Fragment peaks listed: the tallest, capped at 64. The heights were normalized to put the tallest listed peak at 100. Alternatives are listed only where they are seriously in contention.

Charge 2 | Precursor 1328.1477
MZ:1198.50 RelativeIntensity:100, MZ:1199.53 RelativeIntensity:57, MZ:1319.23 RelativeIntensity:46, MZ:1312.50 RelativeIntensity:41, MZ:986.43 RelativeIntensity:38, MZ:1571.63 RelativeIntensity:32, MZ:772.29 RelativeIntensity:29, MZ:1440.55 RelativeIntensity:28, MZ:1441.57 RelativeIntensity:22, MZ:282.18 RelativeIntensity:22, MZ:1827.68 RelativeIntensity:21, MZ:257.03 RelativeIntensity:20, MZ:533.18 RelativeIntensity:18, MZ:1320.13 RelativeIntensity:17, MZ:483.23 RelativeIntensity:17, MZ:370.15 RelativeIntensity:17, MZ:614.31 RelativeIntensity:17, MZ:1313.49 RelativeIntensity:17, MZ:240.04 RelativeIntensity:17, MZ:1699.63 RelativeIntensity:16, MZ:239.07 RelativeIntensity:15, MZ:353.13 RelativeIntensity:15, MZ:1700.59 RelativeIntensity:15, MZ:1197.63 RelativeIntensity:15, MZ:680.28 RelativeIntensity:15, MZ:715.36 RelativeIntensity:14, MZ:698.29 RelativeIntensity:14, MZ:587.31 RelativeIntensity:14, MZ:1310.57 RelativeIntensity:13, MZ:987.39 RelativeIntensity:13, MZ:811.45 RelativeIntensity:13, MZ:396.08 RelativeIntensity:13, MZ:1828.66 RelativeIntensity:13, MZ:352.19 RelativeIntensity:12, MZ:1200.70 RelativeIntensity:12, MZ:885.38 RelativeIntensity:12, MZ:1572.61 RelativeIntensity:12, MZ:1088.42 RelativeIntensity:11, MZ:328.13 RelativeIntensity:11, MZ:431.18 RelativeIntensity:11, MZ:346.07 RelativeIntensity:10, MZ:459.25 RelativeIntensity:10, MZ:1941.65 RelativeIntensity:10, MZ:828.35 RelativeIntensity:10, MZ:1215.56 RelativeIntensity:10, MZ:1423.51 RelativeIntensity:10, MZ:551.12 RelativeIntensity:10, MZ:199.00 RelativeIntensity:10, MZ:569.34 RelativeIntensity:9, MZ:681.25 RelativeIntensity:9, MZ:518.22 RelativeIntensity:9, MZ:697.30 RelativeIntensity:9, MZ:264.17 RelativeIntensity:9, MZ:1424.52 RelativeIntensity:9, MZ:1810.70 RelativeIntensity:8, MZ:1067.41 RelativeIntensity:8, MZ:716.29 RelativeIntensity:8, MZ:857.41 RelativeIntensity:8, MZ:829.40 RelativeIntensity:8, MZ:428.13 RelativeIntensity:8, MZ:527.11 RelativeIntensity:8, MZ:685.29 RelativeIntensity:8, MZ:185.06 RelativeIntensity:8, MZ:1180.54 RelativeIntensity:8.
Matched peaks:
- y1 +R[Label:13C(6)15N(4)], 185.06
- y2 +P, 282.18
- y3 +N, 396.08
- y4 +S, 483.23
- y5 +M, 614.31
- y6 +A, 685.29
- y7 +S, 772.29
- y8 +L, 885.38
- y9 +T, 986.43
- y11 +PD, 1198.50
- y12 +N, 1312.50
- y13 +Q, 1440.55
- y14 +M, 1571.63
- y15 +Q, 1699.63
- y16 +Q, 1827.68
- b2 +QQ, 257.03
- b3 +L, 370.15
- b6 +PTF, 715.36
- b7 +L, 828.35
- b10 +QQM, 1215.56
- y2-H2O, 264.17
- y11-H2O, 1180.54
- y13-NH3, 1423.51
- y16-NH3, 1810.70
- b2-H2O, 239.07
- b2-NH3, 240.04
- b3-H2O, 352.19
- b3-NH3, 353.13
- b5-NH3, 551.12
- b6-H2O, 697.30
- b6-NH3, 698.29
- b7-NH3, 811.45
- b9-NH3, 1067.41
- b10-H2O, 1197.63
- precursor-H2O++, 1319.23
- b6 iso1, 716.29
- y9 iso1, 987.39
- y11 iso1, 1199.53
- y12 iso1, 1313.49
- y13-NH3 iso1, 1424.52
- y13 iso1, 1441.57
- y14 iso1, 1572.61
- y15 iso1, 1700.59
- y16 iso1, 1828.66
Assignment: QQLPTFLQQMQNPDTLSAMSNPR[Label:13C(6)15N(4)]
Confidence in the match: 0.99
Other contenders: none in contention
Molecular formula: C106[13C]6H181N29[15N]4O37S2
Precursor mass error: -0.4 ppm
Cleavages seen: 18 of 22
From protein: Ubiquilin-1 (UBQLN1, Q9UMX0)
Position in protein: 436-458
Order not shown by the fragments: P4-F6, P13-D14

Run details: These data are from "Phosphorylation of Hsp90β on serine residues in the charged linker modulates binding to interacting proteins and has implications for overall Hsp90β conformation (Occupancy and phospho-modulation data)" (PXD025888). Sample source (organism): Homo sapiens. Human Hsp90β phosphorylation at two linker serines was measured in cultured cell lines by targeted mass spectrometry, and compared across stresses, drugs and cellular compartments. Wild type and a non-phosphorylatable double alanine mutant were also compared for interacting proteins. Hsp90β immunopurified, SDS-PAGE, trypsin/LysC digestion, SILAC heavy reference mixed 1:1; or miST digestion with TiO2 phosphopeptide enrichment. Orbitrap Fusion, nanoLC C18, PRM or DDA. Instrument for these spectra: Orbitrap Fusion. Fragment masses are of low resolution, good to about 0.5 m/z.